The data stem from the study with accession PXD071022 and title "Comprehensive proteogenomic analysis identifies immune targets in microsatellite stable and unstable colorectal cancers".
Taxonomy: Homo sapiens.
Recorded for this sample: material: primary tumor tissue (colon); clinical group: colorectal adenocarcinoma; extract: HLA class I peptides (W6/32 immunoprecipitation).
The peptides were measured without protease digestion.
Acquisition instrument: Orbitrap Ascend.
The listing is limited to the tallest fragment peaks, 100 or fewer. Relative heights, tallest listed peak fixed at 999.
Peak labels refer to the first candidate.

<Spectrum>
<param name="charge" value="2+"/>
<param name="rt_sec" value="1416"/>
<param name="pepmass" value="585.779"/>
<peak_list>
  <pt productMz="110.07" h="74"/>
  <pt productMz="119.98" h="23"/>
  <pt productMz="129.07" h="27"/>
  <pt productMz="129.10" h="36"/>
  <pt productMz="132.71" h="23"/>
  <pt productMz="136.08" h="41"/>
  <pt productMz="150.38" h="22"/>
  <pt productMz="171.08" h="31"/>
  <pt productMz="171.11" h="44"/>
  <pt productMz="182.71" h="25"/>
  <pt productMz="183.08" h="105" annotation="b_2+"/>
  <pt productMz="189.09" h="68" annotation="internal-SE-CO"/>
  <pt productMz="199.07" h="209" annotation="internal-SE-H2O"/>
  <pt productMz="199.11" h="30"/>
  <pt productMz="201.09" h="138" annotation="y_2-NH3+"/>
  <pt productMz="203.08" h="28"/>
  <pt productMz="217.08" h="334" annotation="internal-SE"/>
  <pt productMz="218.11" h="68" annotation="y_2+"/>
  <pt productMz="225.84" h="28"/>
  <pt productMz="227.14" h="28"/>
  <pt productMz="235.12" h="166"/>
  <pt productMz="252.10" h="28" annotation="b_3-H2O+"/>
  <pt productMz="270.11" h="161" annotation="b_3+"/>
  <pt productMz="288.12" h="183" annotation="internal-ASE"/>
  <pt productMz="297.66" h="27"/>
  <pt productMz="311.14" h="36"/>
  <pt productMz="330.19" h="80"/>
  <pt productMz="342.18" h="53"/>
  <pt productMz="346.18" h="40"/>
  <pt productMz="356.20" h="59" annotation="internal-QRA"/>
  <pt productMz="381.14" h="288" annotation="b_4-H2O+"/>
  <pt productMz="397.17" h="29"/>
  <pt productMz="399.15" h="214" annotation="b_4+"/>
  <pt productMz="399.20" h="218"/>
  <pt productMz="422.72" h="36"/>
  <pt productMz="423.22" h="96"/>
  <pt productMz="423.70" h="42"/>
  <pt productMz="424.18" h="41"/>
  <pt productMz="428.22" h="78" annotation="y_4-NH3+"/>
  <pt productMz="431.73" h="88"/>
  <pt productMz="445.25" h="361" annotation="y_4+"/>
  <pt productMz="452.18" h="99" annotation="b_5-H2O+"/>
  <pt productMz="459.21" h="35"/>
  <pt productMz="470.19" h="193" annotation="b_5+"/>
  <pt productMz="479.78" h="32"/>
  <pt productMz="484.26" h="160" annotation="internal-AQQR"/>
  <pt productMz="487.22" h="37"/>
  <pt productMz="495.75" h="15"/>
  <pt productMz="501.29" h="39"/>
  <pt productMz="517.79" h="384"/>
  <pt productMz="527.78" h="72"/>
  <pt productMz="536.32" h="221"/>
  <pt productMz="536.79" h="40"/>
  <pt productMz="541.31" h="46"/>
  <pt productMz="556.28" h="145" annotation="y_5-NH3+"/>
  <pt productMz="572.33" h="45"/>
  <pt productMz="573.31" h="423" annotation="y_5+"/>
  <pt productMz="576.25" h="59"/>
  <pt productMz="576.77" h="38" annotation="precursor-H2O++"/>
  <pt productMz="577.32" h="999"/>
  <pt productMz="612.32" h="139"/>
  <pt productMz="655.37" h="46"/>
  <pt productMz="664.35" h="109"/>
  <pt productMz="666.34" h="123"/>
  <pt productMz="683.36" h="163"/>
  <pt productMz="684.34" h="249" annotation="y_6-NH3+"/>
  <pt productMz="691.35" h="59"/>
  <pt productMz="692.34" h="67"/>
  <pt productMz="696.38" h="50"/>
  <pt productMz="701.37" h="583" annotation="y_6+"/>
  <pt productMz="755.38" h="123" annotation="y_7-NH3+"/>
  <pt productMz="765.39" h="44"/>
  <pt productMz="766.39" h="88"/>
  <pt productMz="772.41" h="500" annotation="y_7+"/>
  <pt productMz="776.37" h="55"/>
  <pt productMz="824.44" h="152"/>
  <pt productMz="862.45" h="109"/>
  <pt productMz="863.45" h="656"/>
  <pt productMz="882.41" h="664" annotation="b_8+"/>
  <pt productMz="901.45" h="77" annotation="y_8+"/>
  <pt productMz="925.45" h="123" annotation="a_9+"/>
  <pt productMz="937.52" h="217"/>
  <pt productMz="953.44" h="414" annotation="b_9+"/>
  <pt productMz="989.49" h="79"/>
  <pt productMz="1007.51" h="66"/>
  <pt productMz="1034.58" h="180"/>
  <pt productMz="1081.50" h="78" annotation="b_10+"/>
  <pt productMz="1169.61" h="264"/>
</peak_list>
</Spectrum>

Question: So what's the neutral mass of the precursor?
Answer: 1169.543 Da, i.e. (m/z − 1.00728) × 2.

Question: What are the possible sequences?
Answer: (pyro)-QASEAQQRAQA [99%]

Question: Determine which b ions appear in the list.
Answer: b2, b3, b4, b5, b8, b9 and b10.

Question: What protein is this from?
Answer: Laminin subunit beta-2 (LAMB2, P55268), residues 1483 to 1493.

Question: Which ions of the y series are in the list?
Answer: y2, y4, y5, y6, y7 and y8.